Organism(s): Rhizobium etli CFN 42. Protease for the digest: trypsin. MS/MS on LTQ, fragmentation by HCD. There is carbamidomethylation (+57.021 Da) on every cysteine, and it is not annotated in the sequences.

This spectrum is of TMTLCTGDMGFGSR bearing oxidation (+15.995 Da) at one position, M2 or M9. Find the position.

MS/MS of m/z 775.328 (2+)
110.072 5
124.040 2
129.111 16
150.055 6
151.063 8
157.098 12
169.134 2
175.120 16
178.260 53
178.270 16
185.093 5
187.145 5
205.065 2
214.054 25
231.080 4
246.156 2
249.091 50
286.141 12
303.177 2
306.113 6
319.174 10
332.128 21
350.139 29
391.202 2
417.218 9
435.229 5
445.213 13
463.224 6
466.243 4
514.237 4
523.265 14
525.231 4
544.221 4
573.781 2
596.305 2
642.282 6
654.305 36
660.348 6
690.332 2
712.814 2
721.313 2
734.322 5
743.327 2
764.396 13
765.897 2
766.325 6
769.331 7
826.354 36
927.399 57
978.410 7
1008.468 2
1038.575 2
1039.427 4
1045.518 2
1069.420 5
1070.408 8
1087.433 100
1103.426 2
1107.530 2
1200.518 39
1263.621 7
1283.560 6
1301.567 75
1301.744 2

Ion evidence (y9 at 927.399, y10 at 1087.433 and y12 at 1301.567) fits M2, not M9. Result: site M2, TM[+15.9949]TLCTGDMGFGSR.

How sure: almost certain, 99%
Fragment annotation:
y10 1087.433
y12 1301.567
y9 927.399
b2 249.091
y11 1200.518
y8 826.354
y6 654.305
b3 350.139
b3-H2O 332.128
y1 175.120
y5 523.265
b4-H2O 445.213
b3-CH4SO 286.141
y3 319.174
y10-NH3 1070.408
y7 769.331
b4 463.224
y12-H2O 1283.560
y12-H2O++ 642.282
parent-H2O++ 766.325
a4 435.229
y10-H2O 1069.420
b2-CH4SO 185.093
y10++ 544.221
y4 466.243
b2-H2O 231.080
parent-CH4SO++ 743.327